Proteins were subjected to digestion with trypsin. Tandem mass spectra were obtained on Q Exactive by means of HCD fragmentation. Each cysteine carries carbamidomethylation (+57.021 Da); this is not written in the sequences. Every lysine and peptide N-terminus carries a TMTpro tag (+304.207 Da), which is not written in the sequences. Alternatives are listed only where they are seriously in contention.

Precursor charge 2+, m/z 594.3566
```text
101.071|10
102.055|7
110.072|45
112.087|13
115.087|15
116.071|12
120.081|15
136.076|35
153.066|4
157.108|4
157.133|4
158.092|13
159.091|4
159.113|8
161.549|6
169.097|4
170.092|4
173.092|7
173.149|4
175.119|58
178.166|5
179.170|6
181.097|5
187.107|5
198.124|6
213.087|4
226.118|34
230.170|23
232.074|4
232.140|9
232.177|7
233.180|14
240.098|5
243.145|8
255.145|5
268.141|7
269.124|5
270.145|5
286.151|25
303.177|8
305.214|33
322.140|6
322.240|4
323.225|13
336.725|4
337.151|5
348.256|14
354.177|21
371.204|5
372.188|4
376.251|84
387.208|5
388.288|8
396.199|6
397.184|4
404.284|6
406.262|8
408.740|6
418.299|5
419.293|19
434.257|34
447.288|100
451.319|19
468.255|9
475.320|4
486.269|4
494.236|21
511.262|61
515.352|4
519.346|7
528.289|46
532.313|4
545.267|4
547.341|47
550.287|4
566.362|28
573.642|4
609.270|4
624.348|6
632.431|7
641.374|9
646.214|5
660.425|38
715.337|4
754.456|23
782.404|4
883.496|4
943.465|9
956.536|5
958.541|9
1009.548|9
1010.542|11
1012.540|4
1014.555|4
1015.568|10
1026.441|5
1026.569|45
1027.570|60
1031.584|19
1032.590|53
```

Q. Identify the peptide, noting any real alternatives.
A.
* ELIPQQR | fairly confident

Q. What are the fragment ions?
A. 101.071 (imm Q) | 102.055 (imm E) | 112.087 (imm R-17) | 157.108 (y1-18) | 158.092 (y1-17) | 175.119 (y1) | 286.151 (y2-17) | 303.177 (y2) | 305.214 (cleaved tag) | 354.177 (int PQQ) | 406.262 (a1) | 434.257 (b1) | 511.262 (y4-17) | 519.346 (a2) | 528.289 (y4) | 547.341 (b2) | 624.348 (y5-17) | 632.431 (a3) | 641.374 (y5) | 660.425 (b3) | 754.456 (y6)

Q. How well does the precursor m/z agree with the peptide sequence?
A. Error -0.7 ppm vs. calculated m/z 594.3570.

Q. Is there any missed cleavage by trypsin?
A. None were missed.

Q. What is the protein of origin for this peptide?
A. Ribosomal biogenesis factor (RBIS, Q8N0T1), residues 76 to 82.